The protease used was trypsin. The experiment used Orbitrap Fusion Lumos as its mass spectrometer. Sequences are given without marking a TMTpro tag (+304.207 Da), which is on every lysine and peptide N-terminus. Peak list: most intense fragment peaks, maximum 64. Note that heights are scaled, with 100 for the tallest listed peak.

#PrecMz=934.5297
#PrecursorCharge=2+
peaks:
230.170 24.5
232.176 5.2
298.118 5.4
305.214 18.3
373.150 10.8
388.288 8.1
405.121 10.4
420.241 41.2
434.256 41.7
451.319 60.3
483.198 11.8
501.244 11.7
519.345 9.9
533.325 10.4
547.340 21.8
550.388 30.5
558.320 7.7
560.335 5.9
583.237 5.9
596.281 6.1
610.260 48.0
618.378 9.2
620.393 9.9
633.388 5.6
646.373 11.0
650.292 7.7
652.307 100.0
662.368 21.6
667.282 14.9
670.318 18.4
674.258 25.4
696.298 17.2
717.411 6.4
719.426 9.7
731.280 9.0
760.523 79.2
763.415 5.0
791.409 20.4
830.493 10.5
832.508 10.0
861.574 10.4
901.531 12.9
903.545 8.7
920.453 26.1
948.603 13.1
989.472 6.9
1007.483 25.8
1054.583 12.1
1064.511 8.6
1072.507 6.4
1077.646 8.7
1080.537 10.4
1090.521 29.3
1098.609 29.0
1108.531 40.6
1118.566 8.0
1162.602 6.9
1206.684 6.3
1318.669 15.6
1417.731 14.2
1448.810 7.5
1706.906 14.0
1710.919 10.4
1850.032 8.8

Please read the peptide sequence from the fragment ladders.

Since the precursor at m/z 934.5297 has charge 2+, its neutral mass is 1867.045 Da.

Starting from water plus a proton (19.018), the y series reads from the C-terminus:
y1 451.319: +432.301 = K(+304.21)
y2 550.388: +99.069 = V
y4 760.523: +210.135 = a gap that could be L/I + P
y5 861.574: +101.051 = T
y6 948.603: +87.029 = S
y7 1077.646: +129.043 = E
y8 1206.684: +129.038 = E
y10 1448.810: +242.126 = a gap that could be E + L/I
Delta mass, final y ion to intact peptide (MH+): 419.24 = D with the terminal +304.21

b ions, from the N-terminus, starting at a proton (1.007):
b1 420.241: +419.234 = D with the terminal +304.21
b2 533.325: +113.084 = L/I
b3 662.368: +129.043 = E
b4 791.409: +129.041 = E
b5 920.453: +129.044 = E
b6 1007.483: +87.030 = S
b7 1108.531: +101.048 = T
b9 1318.669: +210.138 = a gap that could be L/I + P
b10 1417.731: +99.062 = V
MH+ minus water minus the last b ion: 432.31 = K(+304.21)

Result: DLEEEST[gap 210.138]VK, incomplete where a mass is shown. Mass does not tell L from I, so L stands for either.

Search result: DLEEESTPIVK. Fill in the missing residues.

- PI: calculated 210.137, observed 210.138
Total: 1867.044 Da calculated, 1867.045 Da from the precursor.

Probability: 0.99
Identified fragments: intact tag at 305.214, b1 at 420.241, y1 at 451.319, b2 at 533.325, y2 at 550.388, b3 at 662.368, y4 at 760.523, a4 at 763.415, b4 at 791.409, y5 at 861.574, b5 at 920.453, y6 at 948.603, b6-H2O at 989.472, b6 at 1007.483, y7 at 1077.646, a7 at 1080.537, b7-H2O at 1090.521, b7 at 1108.531, y8 at 1206.684, b9 at 1318.669, b10 at 1417.731, y10 at 1448.810